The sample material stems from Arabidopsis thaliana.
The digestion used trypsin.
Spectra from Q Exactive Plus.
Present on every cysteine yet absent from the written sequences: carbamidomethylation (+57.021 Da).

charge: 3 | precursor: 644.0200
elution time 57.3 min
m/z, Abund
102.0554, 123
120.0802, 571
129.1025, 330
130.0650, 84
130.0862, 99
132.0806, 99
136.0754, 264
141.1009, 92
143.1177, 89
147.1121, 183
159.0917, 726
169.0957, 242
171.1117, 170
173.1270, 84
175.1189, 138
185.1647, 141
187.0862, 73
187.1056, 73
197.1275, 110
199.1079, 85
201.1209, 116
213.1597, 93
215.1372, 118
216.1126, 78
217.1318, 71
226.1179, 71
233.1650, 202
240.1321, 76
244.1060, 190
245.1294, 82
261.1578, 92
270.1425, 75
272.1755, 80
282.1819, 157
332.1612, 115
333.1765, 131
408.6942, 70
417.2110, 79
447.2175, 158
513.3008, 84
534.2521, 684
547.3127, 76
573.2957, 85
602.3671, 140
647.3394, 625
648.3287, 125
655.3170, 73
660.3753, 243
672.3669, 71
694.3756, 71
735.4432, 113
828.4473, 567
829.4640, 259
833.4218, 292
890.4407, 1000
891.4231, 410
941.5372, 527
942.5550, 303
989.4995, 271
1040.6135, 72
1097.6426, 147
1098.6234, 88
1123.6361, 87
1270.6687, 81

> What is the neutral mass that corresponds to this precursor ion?
In daltons, 1929.038, from (m/z − 1.00728) × 3.

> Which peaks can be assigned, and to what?
y1 at 147.1121; y3 at 333.1765; y4 at 447.2175; y5 at 534.2521; y6 at 647.3394; y7 at 833.4218; y7++ at 417.2110; y8 at 890.4407; y9 at 989.4995; y12 at 1270.6687; b2 at 171.1117; b5 at 513.3008; b6 at 660.3753; b8 at 828.4473; b9 at 941.5372; b10 at 1040.6135; b11 at 1097.6426; y1-H2O at 129.1025; y1-NH3 at 130.0862; y7-NH3++ at 408.6942; a2 at 143.1177; int. PA-CO at 141.1009; int. PA at 169.0957; int. IV-CO at 185.1647; int. IV at 213.1597; int. GW-CO at 216.1126; int. FP-CO at 217.1318; int. GW at 244.1060; int. FP at 245.1294; int. PAI at 282.1819; immonium E at 102.0554; immonium F at 120.0802; immonium W at 159.0917

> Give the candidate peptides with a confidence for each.
LGVDKFPAIVGWLSNGEK [very high]

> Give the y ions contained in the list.
y1, y3, y4, y5, y6, y7, y8, y9 and y12.

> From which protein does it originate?
DnaJ protein ERDJ3A (ERDJ3A, Q9SR96), residues 370 to 387 (not unique: other genes encoding it, 1).